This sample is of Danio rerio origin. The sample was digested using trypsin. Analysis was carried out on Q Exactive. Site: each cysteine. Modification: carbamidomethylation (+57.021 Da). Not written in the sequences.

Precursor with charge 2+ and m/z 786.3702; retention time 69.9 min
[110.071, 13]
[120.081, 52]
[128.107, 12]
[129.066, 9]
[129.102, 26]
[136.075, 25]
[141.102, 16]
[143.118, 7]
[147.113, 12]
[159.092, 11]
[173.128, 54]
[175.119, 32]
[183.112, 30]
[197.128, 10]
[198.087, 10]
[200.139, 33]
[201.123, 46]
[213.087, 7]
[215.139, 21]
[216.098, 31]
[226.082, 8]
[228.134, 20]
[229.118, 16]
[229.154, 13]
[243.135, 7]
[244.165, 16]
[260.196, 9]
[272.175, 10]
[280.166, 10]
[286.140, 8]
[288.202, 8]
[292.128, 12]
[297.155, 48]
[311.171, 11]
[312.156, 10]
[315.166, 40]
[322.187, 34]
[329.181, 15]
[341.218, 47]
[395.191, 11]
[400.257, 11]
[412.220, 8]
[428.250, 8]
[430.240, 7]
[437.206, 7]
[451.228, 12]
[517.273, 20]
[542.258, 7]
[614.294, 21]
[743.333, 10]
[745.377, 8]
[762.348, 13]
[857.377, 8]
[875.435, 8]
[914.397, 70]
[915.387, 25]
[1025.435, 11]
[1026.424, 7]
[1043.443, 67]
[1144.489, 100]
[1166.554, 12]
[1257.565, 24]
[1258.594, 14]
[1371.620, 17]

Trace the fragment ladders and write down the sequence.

The precursor m/z of 786.3702 at charge 2+ translates to a neutral mass of 1570.726 Da.

The y ladder begins at 19.018 (water plus a proton) and is read from the C-terminus:
y1 175.119: +156.101 = R
y2 322.187: +147.068 = F
y3 451.228: +129.041 = E
y4 614.294: +163.066 = Y
y5 743.333: +129.039 = E
y6 857.377: +114.044 = N
y7 914.397: +57.020 = G
y8 1043.443: +129.046 = E
y9 1144.489: +101.046 = T
y10 1257.565: +113.076 = L/I
y11 1371.620: +114.055 = N
Last y ion to MH+: 200.11 = possibly L/I + S, or T + V (order not shown)

b ladder as read from the N-terminus, with a proton (1.007) as the base:
b2 201.123: +200.116 = possibly L/I + S, or T + V (order not shown)
b3 315.166: +114.043 = N
b4 428.250: +113.084 = L/I

So far the sequence reads {200.116}NLTEGNEYEFR, with masses in place of the unread parts. Leu and Ile weigh the same, so both are written L.

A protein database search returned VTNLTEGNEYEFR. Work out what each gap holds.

Gap 200.116 -> VT (200.116)
Total: 1570.726 Da calculated, 1570.726 Da from the precursor.

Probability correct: 99%
Peak labels:
120.081 immonium F
136.075 immonium Y
173.128 a2
175.119 y1
183.112 b2-18
197.128 int. LT-18
198.087 int. TN-18
200.139 int. NL-28
201.123 b2
215.139 int. LT
216.098 int. TN
228.134 int. NL
297.155 b3-18
311.171 int. TNL-18
315.166 b3
322.187 y2
329.181 int. TNL
400.257 a4
428.250 b4
451.228 y3
614.294 y4
743.333 y5
857.377 y6
914.397 y7
1025.435 y8-18
1026.424 y8-17
1043.443 y8
1144.489 y9
1257.565 y10
1371.620 y11